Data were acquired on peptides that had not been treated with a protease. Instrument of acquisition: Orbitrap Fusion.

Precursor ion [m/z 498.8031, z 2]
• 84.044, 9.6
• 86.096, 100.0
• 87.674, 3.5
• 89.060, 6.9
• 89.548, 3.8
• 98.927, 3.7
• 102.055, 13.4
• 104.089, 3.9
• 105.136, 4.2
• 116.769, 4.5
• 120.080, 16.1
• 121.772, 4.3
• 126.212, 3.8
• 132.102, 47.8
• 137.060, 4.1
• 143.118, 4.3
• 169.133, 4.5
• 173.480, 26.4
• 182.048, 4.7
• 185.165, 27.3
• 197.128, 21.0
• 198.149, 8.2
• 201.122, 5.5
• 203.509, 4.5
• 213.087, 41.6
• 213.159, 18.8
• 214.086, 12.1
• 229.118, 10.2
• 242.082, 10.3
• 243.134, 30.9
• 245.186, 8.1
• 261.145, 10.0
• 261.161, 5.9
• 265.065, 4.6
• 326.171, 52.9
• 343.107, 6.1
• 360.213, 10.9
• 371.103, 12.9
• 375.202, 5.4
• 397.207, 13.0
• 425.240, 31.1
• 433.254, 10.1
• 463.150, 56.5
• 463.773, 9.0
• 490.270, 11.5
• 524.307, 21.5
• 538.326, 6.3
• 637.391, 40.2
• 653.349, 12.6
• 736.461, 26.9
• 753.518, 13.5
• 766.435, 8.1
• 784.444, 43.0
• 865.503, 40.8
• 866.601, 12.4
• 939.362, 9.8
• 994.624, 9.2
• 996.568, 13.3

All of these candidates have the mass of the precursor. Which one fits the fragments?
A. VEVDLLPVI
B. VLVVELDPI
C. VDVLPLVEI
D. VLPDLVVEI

D fits best. b and y ions matched in the spectrum: 4 for A, 4 for B, 7 for C and 10 for D.

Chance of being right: 99%
Peak identities:
86.096: imm L/I
326.171: internal LPD
132.102: y1
784.444: y7
213.087: internal PD
865.503: b8
637.391: b6
425.240: b4
243.134: y2-H2O
185.165: a2
736.461: b7
524.307: internal PDLVV
213.159: b2
102.055: imm E
653.349: internal PDLVVE
360.213: y3
229.118: internal DL
261.145: y2
84.044: imm E-H2O
766.435: y7-H2O
538.326: b5
201.122: internal DL-CO